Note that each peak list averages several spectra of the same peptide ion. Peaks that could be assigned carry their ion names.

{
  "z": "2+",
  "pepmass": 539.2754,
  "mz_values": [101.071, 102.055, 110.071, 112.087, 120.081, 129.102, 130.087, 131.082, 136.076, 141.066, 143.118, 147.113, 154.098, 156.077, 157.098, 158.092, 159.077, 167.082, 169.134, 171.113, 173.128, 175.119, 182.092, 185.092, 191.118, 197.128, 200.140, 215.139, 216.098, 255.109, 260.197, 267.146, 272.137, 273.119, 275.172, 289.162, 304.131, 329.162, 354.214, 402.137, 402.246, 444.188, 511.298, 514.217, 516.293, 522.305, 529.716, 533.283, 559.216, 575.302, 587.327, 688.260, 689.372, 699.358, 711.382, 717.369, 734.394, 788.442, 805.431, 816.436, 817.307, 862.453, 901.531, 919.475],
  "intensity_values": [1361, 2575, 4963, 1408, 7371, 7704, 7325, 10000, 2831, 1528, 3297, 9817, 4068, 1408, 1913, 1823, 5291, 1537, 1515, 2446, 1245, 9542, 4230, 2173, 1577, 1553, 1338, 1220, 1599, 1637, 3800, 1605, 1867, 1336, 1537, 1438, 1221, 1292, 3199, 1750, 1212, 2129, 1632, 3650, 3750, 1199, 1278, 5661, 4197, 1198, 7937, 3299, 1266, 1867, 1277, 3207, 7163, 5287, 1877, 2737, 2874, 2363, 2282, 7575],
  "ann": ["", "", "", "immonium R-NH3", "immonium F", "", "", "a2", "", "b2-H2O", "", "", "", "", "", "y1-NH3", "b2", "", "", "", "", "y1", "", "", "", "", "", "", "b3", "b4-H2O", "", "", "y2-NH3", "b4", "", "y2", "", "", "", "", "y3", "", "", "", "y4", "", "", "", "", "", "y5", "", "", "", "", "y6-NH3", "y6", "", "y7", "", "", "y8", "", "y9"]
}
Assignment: SAGGAFANINR (prob. 99%)
Mods: none | Elemental formula: C45H72N16O15 | Calculated mass: 1076.5363 Da | Explained intensity: 40% | Bond coverage: 9 of 10 | Residues the ladder does not order: S1-A2

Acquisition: Sample organism: Escherichia coli. Spectra were acquired by HCD fragmentation.